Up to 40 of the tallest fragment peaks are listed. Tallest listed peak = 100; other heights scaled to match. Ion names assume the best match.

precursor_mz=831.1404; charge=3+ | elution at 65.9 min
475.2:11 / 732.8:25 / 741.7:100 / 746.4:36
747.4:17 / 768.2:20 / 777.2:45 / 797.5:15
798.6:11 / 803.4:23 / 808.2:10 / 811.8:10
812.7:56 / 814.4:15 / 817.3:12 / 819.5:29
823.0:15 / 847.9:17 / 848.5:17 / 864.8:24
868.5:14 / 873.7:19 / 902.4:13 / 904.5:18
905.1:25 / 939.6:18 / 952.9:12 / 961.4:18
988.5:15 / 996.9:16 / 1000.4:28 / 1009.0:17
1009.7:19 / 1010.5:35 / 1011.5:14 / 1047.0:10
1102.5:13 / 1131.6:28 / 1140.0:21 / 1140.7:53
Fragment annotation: [(475.2, "y3 +WNR"), (746.4, "y6 +GTL"), (777.2, "y15^2"), (812.7, "y16^2 +A"), (847.9, "y17^2 +A"), (904.5, "y18^2 +L"), (961.4, "y19^2 +L"), (996.9, "y20^2 +A"), (1047.0, "y21^2 +T"), (1140.0, "y23^2 +GE"), (797.5, "b8"), (868.5, "b9 +A"), (939.6, "b10 +A"), (1010.5, "b11 +A"), (817.3, "b18^2"), (873.7, "b19^2 +L"), (902.4, "b20^2 +G"), (1009.0, "b22^2 +TL"), (741.7, "y14^2 or y22^3"), (1102.5, "b23^2 or y22-18^2"), (747.4, "y6+i"), (1011.5, "b11+i")]
Ranked matches:
1) VLGETALLAAAPAKPAGTLGTLWNR (confident)
Chemical formula: C113H187N31O32
Calculated monoisotopic mass: 2490.3958 Da
Error: +1.4 ppm
Matched intensity: 58%
Protein: serine-type D-Ala-D-Ala carboxypeptidase (BAE27_11605, A0A1E7YKR7)
Residues: 364-388
Species: Acidithiobacillus caldus
Residues whose order the peaks leave open: V1-L2, G3-E4, P12-T18, T21-L22, W23-R25

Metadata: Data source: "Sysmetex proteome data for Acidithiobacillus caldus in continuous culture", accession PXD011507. The sample derives from Acidithiobacillus caldus. Acetone-precipitated proteins dissolved in urea/thiourea, reduced with DTT, alkylated with iodoacetamide, digested with LysC then trypsin, desalted on STAGE tips; nano-LC with a 180 min gradient, Orbitrap MS/MS, positive mode, data-dependent acquisition. Conditions of this sample: strain: DSM 8584; genome: GCF_000175575.2; setting: axenic continuous culture, 38 °C; medium: Mackintosh basal salt medium with 5 mM potassium tetrathionate, pH 2.0. The digest was prepared with trypsin. The instrument was LTQ Orbitrap Elite, and the fragmentation method was CID. Expect fragment mass errors of up to 0.5 m/z.